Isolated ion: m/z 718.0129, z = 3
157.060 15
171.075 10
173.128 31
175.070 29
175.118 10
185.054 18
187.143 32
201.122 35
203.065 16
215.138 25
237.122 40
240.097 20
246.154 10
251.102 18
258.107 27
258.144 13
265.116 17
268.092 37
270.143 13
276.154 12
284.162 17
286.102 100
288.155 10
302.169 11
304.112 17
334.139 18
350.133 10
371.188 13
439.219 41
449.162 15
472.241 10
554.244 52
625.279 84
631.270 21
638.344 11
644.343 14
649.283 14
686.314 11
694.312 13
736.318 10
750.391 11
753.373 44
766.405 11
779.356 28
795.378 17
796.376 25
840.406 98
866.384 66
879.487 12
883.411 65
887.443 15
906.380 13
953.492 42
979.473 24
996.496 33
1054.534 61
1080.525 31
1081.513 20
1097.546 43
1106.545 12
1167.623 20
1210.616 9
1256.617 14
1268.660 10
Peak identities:
ion	m/z
y_2	276.154
y_3	439.219
y_4	554.244
y_5	625.279
y_6	796.376
y_7	883.411
y_8	996.496
y_9	1097.546
y_10	1210.616
b_2	203.065
b_3	304.112
y_2-H2O	258.144
y_6-NH3	779.356
y_7-NH3	866.384
y_8-NH3	979.473
y_9-NH3	1080.525
b_2-H2O	185.054
b_3-H2O	286.102
b_4-H2O	449.162
b_6-H2O	649.283
b_7-H2O	736.318
a_2	175.070
SL-CO internal	173.128
TL-CO internal	187.143
SL internal	201.122
TL internal	215.138
TY-CO internal	237.122
YS internal	251.102
TY internal	265.116
SLS-H2O internal	270.143
STL-H2O internal	284.162
SLS internal	288.155
STL internal	302.169
ADY internal	350.133
Proposed sequence: DSTYSLSSTLTLSK[Carbamyl]ADYEK (0.90)
Elemental formula: C92H146N22O37; Share of listed intensity explained: 61%; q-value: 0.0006; Observed mass: 2151.017 Da

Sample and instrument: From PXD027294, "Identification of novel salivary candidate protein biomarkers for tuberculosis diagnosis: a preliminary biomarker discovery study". Sample: Homo sapiens. The sample: material: saliva. The digesting enzyme was trypsin. Acquired on Q Exactive with HCD.